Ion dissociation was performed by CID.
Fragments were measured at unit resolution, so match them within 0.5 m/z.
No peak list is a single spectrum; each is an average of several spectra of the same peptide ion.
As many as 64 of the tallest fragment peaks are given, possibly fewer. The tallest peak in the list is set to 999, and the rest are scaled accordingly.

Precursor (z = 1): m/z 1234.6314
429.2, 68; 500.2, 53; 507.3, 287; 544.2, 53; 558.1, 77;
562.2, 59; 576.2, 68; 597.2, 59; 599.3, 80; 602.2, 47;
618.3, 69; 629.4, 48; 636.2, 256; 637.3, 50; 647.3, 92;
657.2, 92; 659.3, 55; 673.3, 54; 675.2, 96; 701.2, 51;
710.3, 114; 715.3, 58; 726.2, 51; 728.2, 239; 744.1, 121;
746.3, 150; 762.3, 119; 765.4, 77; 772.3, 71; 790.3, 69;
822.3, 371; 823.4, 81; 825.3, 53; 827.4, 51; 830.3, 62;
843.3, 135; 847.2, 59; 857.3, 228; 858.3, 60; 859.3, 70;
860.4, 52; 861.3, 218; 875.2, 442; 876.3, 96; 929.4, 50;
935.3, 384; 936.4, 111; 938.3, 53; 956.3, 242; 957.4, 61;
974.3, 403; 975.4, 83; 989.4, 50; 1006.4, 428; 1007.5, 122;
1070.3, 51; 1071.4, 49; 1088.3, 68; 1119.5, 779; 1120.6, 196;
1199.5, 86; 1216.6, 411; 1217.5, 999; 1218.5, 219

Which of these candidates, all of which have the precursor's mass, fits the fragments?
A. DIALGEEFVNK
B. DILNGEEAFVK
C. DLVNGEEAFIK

Choice A (DIALGEEFVNK). How many b and y ions match? 12 for A, 4 for B and 4 for C.

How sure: 99%
Assignments:
507.3: y4
636.2: y5
637.3: y5 M+1
710.3: b7-H2O
728.2: b7
822.3: y7
823.4: y7 M+1
857.3: b8-H2O
858.3: b8-H2O M+1
875.2: b8
876.3: b8 M+1
935.3: y8
936.4: y8 M+1
956.3: b9-H2O
957.4: b9-H2O M+1
974.3: b9
975.4: b9 M+1
1006.4: y9
1007.5: y9 M+1
1119.5: y10
1120.6: y10 M+1
1216.6: precursor-H2O
1217.5: precursor-NH3